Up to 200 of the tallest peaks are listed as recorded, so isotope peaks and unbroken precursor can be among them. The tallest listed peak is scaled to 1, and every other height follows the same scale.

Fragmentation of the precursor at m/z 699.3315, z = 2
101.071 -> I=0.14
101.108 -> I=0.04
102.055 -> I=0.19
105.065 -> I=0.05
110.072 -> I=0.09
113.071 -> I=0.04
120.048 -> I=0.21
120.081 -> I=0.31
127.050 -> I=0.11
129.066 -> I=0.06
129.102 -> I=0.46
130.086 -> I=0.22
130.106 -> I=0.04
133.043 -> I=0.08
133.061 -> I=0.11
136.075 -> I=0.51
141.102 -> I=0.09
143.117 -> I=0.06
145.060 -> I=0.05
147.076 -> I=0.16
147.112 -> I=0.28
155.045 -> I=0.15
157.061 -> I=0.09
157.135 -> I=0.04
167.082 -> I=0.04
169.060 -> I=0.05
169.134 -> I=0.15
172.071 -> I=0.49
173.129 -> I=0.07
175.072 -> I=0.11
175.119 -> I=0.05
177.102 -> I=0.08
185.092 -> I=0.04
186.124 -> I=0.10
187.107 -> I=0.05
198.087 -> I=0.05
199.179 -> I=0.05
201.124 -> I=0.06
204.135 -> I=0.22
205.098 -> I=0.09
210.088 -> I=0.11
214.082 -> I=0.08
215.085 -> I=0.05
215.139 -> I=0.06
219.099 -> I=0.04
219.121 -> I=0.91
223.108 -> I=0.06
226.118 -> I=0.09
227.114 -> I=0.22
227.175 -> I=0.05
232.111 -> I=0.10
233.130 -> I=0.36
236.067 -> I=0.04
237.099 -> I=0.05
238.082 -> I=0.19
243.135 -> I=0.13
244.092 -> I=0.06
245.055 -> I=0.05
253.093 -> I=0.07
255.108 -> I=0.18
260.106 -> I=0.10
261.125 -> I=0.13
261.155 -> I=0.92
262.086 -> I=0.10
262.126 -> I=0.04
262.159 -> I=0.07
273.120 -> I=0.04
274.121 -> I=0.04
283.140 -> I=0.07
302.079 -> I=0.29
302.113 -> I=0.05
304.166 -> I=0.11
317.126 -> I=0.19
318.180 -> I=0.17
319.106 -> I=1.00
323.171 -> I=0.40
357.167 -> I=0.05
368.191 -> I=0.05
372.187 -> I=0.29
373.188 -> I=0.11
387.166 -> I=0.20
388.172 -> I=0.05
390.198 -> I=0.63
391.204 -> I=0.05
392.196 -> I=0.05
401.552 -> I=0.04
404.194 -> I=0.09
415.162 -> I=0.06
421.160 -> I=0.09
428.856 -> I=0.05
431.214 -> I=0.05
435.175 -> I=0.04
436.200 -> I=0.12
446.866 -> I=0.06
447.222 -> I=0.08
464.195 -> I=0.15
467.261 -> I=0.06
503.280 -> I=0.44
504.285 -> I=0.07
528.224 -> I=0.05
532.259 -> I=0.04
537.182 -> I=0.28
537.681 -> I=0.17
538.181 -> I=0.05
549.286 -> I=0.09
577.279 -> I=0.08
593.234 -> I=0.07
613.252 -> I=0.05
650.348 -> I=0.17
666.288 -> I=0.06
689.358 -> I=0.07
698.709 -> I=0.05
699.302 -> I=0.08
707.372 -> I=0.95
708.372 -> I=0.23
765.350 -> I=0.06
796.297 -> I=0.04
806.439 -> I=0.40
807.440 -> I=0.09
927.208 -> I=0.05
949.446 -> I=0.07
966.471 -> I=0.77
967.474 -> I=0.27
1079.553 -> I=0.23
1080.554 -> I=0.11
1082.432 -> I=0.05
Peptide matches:
1. GNM[Oxidation]IC[Carbamidomethyl]VGFLEGGK: confident
Mods: oxidation on M3 and carbamidomethylation on C5
Precursor mass error: +0.4 ppm
Share of listed intensity explained: 63%
Cleavages seen: 11 of 12
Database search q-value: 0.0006
Taxon: Sus scrofa
Specificity: one end was not made by the enzyme
Order not fixed by the main ion series: G1-N2
Fragment annotation:
- 101.108: imm(K)
- 102.055: imm(E)
- 120.081: imm(F)
- 129.102: y1-18
- 130.086: y1-17
- 130.106: y1-18 iso1
- 133.043: imm(C(cam))
- 147.112: y1
- 155.045: b2-17
- 172.071: b2
- 177.102: int. GF-28
- 186.124: y2-18
- 187.107: y2-17
- 204.135: y2
- 205.098: int. GF
- 215.139: int. LE-28
- 232.111: int. C[Carbamidomethyl]V-28
- 233.130: int. M[Oxidation]I-28
- 243.135: int. LE
- 244.092: int. EGG
- 255.108: b3-64
- 260.106: int. C[Carbamidomethyl]V
- 261.125: int. M[Oxidation]I
- 261.155: y3
- 262.086: int. NM[Oxidation]
- 262.126: int. M[Oxidation]I iso1
- 262.159: y3 iso1
- 274.121: int. IC[Carbamidomethyl]
- 302.079: b3-17
- 304.166: int. VGF
- 317.126: int. C[Carbamidomethyl]VG
- 318.180: int. GFL
- 319.106: b3
- 368.191: b4-64
- 372.187: y4-18
- 373.188: int. IC[Carbamidomethyl]V
- 390.198: y4
- 391.204: y4 iso1
- 415.162: b4-17
- 447.222: int. GFLE
- 464.195: int. C[Carbamidomethyl]VGF
- 503.280: y5
- 504.285: y5 iso1
- 528.224: b5-64
- 650.348: y6
- 689.358: y7-18
- 707.372: y7
- 708.372: y7 iso1
- 806.439: y8
- 807.440: y8 iso1
- 949.446: y9-17
- 966.471: y9
- 967.474: y9 iso1
- 1079.553: y10
- 1080.554: y10 iso1

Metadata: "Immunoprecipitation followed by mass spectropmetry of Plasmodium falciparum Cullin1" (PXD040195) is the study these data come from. Source organism: Plasmodium falciparum 3D7. The sample: material: parasite lysate (asexual erythrocytic stages); genotype: PfCullin-1 GFP knock-in; treatment: GFP-Trap immunoprecipitation; time: asynchronous culture; medium: RPMI 1640-albumax with human erythrocytes; extract: GFP-Trap eluate, in-gel tryptic digest. The digest was prepared with trypsin. Fragmentation by HCD; spectra measured on Q Exactive HF.